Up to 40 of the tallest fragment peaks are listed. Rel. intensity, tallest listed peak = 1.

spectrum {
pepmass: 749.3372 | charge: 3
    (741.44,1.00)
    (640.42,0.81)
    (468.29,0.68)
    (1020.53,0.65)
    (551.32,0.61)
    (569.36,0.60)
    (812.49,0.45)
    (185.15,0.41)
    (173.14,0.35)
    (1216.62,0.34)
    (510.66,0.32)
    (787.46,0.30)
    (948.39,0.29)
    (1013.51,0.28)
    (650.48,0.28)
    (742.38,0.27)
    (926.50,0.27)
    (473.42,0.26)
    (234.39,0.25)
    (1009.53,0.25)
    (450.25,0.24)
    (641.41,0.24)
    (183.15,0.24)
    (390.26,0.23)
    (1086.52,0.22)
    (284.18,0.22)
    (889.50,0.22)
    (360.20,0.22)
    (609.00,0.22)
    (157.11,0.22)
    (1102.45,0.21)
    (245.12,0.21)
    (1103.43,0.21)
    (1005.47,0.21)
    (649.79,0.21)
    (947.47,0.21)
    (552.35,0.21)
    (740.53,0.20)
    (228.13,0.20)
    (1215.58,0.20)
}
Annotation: no ion series assigned
Possible sequences: no reliable match
Neutral mass: 2244.990 Da

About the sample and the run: Material from Homo sapiens was analysed. The measurements were made on Orbitrap Fusion. Low-resolution MS/MS; allow 0.5 m/z on fragment masses.